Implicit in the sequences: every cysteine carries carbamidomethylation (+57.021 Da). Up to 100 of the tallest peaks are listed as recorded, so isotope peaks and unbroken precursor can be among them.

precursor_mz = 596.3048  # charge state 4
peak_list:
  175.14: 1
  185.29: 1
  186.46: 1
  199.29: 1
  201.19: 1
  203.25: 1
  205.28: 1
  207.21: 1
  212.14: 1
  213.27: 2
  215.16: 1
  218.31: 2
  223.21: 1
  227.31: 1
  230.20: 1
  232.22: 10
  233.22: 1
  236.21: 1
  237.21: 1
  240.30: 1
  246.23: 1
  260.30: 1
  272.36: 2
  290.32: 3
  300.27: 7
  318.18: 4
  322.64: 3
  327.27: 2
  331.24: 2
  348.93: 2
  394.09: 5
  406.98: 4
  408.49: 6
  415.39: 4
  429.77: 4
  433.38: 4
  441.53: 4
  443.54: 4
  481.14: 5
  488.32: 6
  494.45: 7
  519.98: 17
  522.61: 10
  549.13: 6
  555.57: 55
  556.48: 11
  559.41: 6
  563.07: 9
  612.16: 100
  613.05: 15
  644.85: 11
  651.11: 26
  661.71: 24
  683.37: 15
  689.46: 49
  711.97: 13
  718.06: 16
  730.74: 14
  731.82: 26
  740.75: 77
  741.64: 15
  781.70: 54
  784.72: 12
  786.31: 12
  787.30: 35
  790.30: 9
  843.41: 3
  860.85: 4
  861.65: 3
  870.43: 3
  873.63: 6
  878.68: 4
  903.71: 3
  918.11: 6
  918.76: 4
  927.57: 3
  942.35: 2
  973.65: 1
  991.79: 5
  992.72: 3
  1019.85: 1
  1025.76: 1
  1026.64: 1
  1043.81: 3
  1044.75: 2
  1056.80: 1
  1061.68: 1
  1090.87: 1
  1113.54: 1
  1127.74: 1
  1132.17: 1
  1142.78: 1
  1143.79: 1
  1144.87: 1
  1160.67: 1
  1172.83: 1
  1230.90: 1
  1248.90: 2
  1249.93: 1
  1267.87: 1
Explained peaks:
232.22 → y2 +GR
519.98 → y9++
555.57 → y10++ +A
612.16 → y11++ +L
661.71 → y12++ +V
711.97 → y13++ +T
740.75 → y14++ +G
790.30 → y15++ +V
651.11 → y18+++ +PNC
689.46 → y19+++ +D
318.18 → b2 +(+42.01)-FK
433.38 → b3 +D
322.64 → b5++ +PN
718.06 → b19+++
918.11 → y17-H2O++
644.85 → y18-H2O+++
300.27 → b2-H2O
786.31 → b6-H2O
787.30 → b6-NH3
942.35 → b8-H2O
290.32 → a2
Candidate sequences:
* (+42.01)-FKDPNCVGTVLASRPHTLDGR, probability 85%
* none of these, probability 15%
Elemental formula: C102H164N32O32S
Intensity explained: 59%
Backbone bonds with an ion: 11 of 20
Protein: DAZ-associated protein 1 (DAZAP1, Q96EP5)
Position in protein: 58-78
Neutral mass: 2381.190 Da

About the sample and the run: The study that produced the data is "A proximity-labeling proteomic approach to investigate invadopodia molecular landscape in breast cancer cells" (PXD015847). The sample was sourced from Homo sapiens. Sample details: strain: MDA-MB-231; material: cells; extract: avidin pulldown of biotinylated proteins. The proteins underwent trypsin digestion. MS/MS acquired on LTQ Orbitrap Velos. Fragment masses are of low resolution, good to about 0.5 m/z.